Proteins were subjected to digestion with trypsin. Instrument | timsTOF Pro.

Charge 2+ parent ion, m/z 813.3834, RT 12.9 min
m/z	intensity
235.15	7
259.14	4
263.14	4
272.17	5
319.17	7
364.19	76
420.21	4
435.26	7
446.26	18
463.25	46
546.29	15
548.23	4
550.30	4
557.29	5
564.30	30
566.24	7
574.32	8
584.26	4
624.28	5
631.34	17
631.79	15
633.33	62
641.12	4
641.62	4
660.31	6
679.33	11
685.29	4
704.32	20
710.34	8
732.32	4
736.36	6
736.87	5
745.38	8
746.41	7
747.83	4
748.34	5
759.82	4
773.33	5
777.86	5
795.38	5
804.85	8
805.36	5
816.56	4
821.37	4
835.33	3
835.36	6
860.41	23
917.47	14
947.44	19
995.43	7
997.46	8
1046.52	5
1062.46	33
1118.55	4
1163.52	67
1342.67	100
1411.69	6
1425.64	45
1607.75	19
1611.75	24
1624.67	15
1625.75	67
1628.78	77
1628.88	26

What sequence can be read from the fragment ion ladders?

Given a precursor m/z of 813.3834 and a charge of 2+, the neutral mass equals 1624.752 Da.

y series from the C-terminal end, starting value H2O + H+ (19.018):
y 446.26: +427.24 = residues not identified by this step
y 574.32: +128.06 = Q
y 631.34: +57.02 = G
y 745.38: +114.04 = N
y 860.41: +115.03 = D
y 947.44: +87.03 = S
y 1062.46: +115.02 = D
y 1163.52: +101.06 = T
y 1425.64: +262.12 = a gap that could be V + Y
Remaining mass between the last y ion and MH+: 200.12 = a gap that could be L/I + S, or T + V

In the b series, reading runs from the N-terminus and begins at a proton (1.007):
b 364.19: +363.18 = residues not identified by this step
b 463.25: +99.06 = V
b 564.30: +101.05 = T
b 679.33: +115.03 = D
b 995.43: +316.10 = residues not identified by this step

From b 364.19, y 1425.64 and the neutral mass: 163.06 = Y

Together the steps give [200.12]YVTDSDNGQ[427.24], with each open stretch written as its mass.

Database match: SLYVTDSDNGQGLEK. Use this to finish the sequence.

Gap 200.12 -> SL (200.116)
Gap 427.24 -> GLEK (427.243)
Total: 1624.758 Da calculated, 1624.752 Da from the precursor.

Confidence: 0.99
Fragment assignments: internal YV-CO 235.15 | internal YV 263.14 | b3 364.19 | a4 435.26 | y4 446.26 | b4 463.25 | b5-H2O 546.29 | y5-NH3 557.29 | b5 564.30 | y5 574.32 | y6 631.34 | y12++ 631.79 | b6 679.33 | y13-H2O++ 704.32 | y7 745.38 | y8 860.41 | y9 947.44 | b9 995.43 | y10 1062.46 | y11 1163.52 | y13 1425.64